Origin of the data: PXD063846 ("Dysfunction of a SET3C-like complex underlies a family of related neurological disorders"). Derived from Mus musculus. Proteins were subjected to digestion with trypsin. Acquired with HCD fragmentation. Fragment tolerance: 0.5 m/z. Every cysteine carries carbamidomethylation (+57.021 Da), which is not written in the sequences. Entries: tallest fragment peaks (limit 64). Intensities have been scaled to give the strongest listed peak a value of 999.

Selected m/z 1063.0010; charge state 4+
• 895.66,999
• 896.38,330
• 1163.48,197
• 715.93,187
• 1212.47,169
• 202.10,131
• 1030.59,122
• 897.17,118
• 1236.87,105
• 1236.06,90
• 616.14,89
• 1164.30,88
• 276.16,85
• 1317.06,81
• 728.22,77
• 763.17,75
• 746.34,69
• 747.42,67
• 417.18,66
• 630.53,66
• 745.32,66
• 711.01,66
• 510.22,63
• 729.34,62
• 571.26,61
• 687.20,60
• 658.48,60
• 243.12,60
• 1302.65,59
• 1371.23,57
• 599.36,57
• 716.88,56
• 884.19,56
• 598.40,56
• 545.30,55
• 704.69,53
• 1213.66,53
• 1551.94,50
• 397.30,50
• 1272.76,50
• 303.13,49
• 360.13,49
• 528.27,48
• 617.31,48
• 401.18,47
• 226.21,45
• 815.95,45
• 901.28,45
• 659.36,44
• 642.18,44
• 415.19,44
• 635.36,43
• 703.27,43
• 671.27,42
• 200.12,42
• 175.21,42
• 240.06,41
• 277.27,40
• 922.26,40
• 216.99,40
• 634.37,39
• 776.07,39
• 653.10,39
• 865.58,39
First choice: SNTGGQAFPQCVFDHW[+3.9949]QILPGDPFDNSSRPSQVVAETR
Probability: 30%
Fragment annotation: y1 = 175.21, y2 = 276.16, y13 2+ = 715.93, y16 2+ = 895.66, y32 3+ = 1236.06, b2 = 202.10, b3 = 303.13, b4 = 360.13, b5 = 417.18, b6 = 545.30, b7 = 616.14, b6-NH3 = 528.27, b8-H2O = 745.32, b8-NH3 = 746.34, b7 iso1 = 617.31